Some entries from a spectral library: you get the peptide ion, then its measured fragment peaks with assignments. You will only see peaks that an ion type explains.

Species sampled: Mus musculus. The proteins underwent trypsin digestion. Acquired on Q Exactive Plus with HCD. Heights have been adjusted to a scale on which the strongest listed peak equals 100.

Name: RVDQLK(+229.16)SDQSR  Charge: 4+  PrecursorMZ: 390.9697
101.071 7 imm. Q
112.087 6 imm. R-NH3
120.080 4 b(2)-NH3++
157.107 3 y(1)-H2O
158.091 9 y(1)-NH3
175.070 2 internal-SD-CO
175.118 16 y(1)
203.065 4 internal-SD
228.181 4 a(2)
230.169 100 whole tag
244.092 3 internal-DQ
245.123 4 y(2)-NH3
256.175 9 b(2)
262.149 8 y(2)
353.191 2 b(3)-H2O
354.175 3 b(3)-NH3
371.202 58 b(3)
373.180 9 y(3)-NH3
466.259 7 y(6)-H2O++
471.346 2 internal-LK(+229.16)
475.264 32 y(6)++
476.791 2 b(6)-NH3++
481.249 8 b(4)-H2O
482.229 4 b(4)-NH3
485.303 6 b(6)++
499.259 59 b(4)
505.233 7 y(4)
531.805 2 y(7)++
560.321 5 internal-K(+229.16)SD
574.256 3 y(5)-H2O
592.265 28 y(5)
688.378 2 internal-K(+229.16)SDQ
Match probability: 0.99

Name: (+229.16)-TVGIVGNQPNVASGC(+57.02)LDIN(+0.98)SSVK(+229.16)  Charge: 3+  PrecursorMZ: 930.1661
101.071 7 imm. Q
133.043 14 imm. C(cam)
172.071 11 internal-GN
184.108 16 internal-PN-CO
201.123 6 internal-LD-CO
212.102 96 internal-PN
218.059 12 internal-GC(+57.02)
229.117 6 internal-LD
230.169 59 whole tag
271.139 7 internal-VGN
300.129 8 internal-GNQ
305.090 13 internal-SGC(+57.02)
311.170 48 internal-PNV
331.217 18 b(1)
376.274 99 y(1)
382.207 11 internal-PNVA
389.148 12 internal-C(+57.02)LD
399.198 6 internal-VGNQ
430.285 22 b(2)
475.343 38 y(2)
487.306 47 b(3)
562.375 29 y(3)
572.396 21 a(4)
600.390 100 b(4)
649.407 64 y(4)
671.462 6 a(5)
699.458 73 b(5)
756.479 28 b(6)
764.432 53 y(5)
842.529 6 a(7)
870.521 38 b(7)
877.518 25 y(6)
970.584 14 a(8)
981.551 6 b(8)-NH3
992.543 29 y(7)
998.579 79 b(8)
1105.626 13 y(8)
1209.672 8 b(10)
1308.745 7 b(11)
1322.679 9 y(10)
1409.710 14 y(11)
1480.747 12 y(12)
Match probability: 0.99